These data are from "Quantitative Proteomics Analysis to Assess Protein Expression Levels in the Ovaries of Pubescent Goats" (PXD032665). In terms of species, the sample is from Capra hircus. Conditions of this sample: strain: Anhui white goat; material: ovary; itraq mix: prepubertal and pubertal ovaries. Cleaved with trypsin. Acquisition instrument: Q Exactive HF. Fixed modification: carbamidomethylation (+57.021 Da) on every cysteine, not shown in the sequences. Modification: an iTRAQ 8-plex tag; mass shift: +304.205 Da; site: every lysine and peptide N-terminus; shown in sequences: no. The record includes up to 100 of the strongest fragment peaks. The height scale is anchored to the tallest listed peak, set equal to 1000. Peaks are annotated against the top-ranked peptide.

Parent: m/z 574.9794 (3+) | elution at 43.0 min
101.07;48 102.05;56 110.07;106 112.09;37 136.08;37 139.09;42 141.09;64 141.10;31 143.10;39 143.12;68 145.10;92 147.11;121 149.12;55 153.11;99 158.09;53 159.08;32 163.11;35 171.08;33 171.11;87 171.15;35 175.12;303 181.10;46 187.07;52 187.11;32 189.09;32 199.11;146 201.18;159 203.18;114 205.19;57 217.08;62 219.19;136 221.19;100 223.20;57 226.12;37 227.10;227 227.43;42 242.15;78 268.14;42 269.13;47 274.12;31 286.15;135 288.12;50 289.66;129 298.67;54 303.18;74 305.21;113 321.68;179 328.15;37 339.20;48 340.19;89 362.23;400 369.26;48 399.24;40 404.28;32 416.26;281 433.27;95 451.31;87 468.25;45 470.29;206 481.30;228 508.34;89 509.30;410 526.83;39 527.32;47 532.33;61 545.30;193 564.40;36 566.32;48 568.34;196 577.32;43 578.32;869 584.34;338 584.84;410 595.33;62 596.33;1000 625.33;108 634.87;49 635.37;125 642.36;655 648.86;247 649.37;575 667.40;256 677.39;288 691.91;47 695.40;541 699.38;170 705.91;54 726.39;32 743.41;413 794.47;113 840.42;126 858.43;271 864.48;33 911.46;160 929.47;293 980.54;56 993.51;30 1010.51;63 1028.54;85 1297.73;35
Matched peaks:
175.12	y1 +R
303.18	y2 +Q
416.26	y3 +L
545.30	y4 +E
642.36	y5 +P
321.68	y5^2
743.41	y6 +T
858.43	y7 +D
929.47	y8 +A
1028.54	y9 +V
362.23	b1 +G
509.30	b2 +F
596.33	b3 +S
695.40	b4 +V
794.47	b5 +V
980.54	b7 +AD
158.09	y1-17
286.15	y2-17
399.24	y3-17
625.33	y5-17
726.39	y6-17
840.42	y7-18
911.46	y8-18
1010.51	y9-18
578.32	b3-18
677.39	b4-18
481.30	a2
568.34	a3
143.12	int. VA-28
159.08	int. AD-28
171.11	int. VA
181.10	int. TP-18
187.07	int. AD
187.11	int. SV
199.11	int. TP
227.10	int. PE
242.15	int. LQ
288.12	int. ADT
328.15	int. TPE
340.19	int. PEL
468.25	int. PELQ
101.07	immonium Q
102.05	immonium E
112.09	immonium R-17
Top candidate: GFSVVADTPELQR
P(correct): 99%
Elemental formula: C69[13C]7H123N20[15N]O24; Theoretical neutral mass: 1721.9255 Da; Error: -5.3 ppm; Share of listed intensity explained: 62%